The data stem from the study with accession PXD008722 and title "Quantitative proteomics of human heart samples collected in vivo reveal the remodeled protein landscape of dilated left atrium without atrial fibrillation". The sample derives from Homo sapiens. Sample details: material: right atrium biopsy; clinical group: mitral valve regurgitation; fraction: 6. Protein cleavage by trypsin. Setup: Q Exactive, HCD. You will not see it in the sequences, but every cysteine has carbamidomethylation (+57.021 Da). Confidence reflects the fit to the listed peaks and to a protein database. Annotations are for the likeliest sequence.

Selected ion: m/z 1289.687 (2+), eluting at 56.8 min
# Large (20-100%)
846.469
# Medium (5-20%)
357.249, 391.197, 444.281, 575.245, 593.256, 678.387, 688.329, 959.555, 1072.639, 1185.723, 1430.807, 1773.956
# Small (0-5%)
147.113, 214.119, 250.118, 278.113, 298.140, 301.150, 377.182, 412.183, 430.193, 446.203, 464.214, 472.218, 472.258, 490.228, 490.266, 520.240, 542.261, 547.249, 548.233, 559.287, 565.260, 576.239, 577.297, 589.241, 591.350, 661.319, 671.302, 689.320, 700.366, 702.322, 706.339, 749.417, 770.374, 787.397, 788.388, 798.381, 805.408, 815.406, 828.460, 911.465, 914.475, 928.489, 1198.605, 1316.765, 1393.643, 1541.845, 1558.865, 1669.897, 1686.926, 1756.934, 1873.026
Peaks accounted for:
y1 147.113
y3 357.249
y4 444.281
y5 591.350
y6 678.387
y7 749.417
y8 846.469
y9 959.555
y10 1072.639
y11 1185.723
y12 1316.765
y13 1430.807
y14 1558.865
y15 1686.926
y16 1773.956
y17 1873.026
b4 430.193
b5 593.256
b6 706.339
b7 805.408
b12 1393.643
y8-H2O 828.460
y14-NH3 1541.845
y15-NH3 1669.897
y16-NH3 1756.934
b3-H2O 298.140
b4-H2O 412.183
b5-H2O 575.245
b6-H2O 688.329
b6-NH3 689.320
b7-H2O 787.397
b7-NH3 788.388
a5 565.260
int(VN) 214.119
int(NY-CO) 250.118
int(NY) 278.113
int(SVN) 301.150
int(VNY) 377.182
int(NYL) 391.197
int(SVNY) 464.214
int(NMLL) 472.258
int(PASFS) 490.228
int(VNYL) 490.266
Sequence: ESVNYLVSQQNMLLIPASFSPLK
Assignment confidence: confident, 99%
Mods: none; Chemical formula: C117H188N28O35S; Calculated mass: 2577.3513 Da; Matched intensity: 86%; Protein: Protein NipSnap homolog 3B (NIPSNAP3B, Q9BS92); Residues: 225-247; Protein's organism: Homo sapiens; Measured neutral mass: 2577.359 Da